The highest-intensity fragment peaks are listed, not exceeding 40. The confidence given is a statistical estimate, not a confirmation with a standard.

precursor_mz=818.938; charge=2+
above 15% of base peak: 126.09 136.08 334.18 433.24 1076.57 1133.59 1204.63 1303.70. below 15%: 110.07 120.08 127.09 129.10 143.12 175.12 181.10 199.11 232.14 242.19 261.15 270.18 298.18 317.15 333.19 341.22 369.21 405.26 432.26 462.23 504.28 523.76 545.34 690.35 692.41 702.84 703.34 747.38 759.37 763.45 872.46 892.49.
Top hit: YK[Acetyl]VAGPSEAFIVTGR
Match confidence: confident, 99%
Lower-ranked matches: none
Mods: acetylation on K2; Calculated monoisotopic mass: 1635.8621 Da; Share of listed intensity explained: 86%; Source protein: Secreted protein (SCO3607, Q9XAJ5); Position in protein: 26-40; Protein's organism: Streptomyces coelicolor
Fragment annotation: 334.18 is b2 | 126.09 is imm(K(ac)-NH3) | 136.08 is imm(Y) | 1204.63 is y12 | 1133.59 is y11 | 1303.70 is y13 | 433.24 is b3 | 1076.57 is y10 | 333.19 is y3 | 432.26 is y4 | 763.45 is y7 | 317.15 is b2-NH3 | 175.12 is y1 | 270.18 is internal K[Acetyl]V | 504.28 is b4 | 242.19 is internal K[Acetyl]V-CO | 143.12 is imm(K(ac)) | 692.41 is y6 | 232.14 is y2 | 545.34 is y5 | 120.08 is imm(F) | 341.22 is internal K[Acetyl]VA | 892.49 is y8

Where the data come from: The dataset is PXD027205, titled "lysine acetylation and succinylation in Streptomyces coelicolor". In terms of species, the sample is from Streptomyces coelicolor. The study maps lysine acetylation and succinylation in Streptomyces coelicolor and tests how deleting the sirtuin-type deacylases CobB1 and CobB2 changes them. Wild type was profiled for the acetylome, and wild type, ∆SccobB1 and ∆SccobB2 were quantified in three biological replicates after antibody enrichment of acetylated or succinylated peptides. Experimental condition: strain: M145; material: mycelium cells; medium: TSB with 50 mM glucose; time: log phase, 2 days. The protease used was trypsin. MS2 spectra: HCD, acquired on Q Exactive HF-X.